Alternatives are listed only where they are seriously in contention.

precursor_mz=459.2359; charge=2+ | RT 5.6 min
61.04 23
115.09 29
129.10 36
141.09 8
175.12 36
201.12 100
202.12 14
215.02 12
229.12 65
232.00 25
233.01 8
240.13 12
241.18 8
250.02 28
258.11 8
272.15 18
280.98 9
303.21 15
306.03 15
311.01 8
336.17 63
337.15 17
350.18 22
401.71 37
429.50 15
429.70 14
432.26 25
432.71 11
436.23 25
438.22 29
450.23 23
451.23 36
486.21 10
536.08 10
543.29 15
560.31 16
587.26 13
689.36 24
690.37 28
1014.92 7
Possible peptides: {"DLEQEKR": "98%"}
Molecular formula: C37H64N12O15
Precursor error: -4.5 ppm
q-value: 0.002
Precursor neutral mass: 916.457 Da
Labelled peaks:
61.04 23 n/a
115.09 29 n/a
129.10 36 n/a
141.09 8 n/a
175.12 36 y1
201.12 100 a2
202.12 14 n/a
215.02 12 n/a
229.12 65 b2
232.00 25 n/a
233.01 8 n/a
240.13 12 n/a
241.18 8 n/a
250.02 28 n/a
258.11 8 n/a
272.15 18 y4-NH3^2
280.98 9 n/a
303.21 15 y2
306.03 15 n/a
311.01 8 n/a
336.17 63 y5-H2O^2
337.15 17 n/a
350.18 22 n/a
401.71 37 n/a
429.50 15 n/a
429.70 14 n/a
432.26 25 y3
432.71 11 n/a
436.23 25 n/a
438.22 29 n/a
450.23 23 prec-H2O^2
451.23 36 n/a
486.21 10 n/a
536.08 10 n/a
543.29 15 y4-NH3
560.31 16 y4
587.26 13 n/a
689.36 24 y5
690.37 28 n/a
1014.92 7 n/a

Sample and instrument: Derived from Haloferax mediterranei ATCC 33500. Sample conditions: strain: R-4 (ATCC 33500); material: membrane fraction (detergent micelles); genotype: wild type; treatment: anaerobic with 50 mM nitrate (denitrifying); time: 6 days anaerobic incubation; medium: 20% salt water with 0.5% yeast extract; extract: Triton X-100 solubilised membrane proteins; method: reversed-phase peptide LC, positive ESI QTOF, Auto MS/MS. Digestion was done with trypsin. The spectra were recorded with CID fragmentation.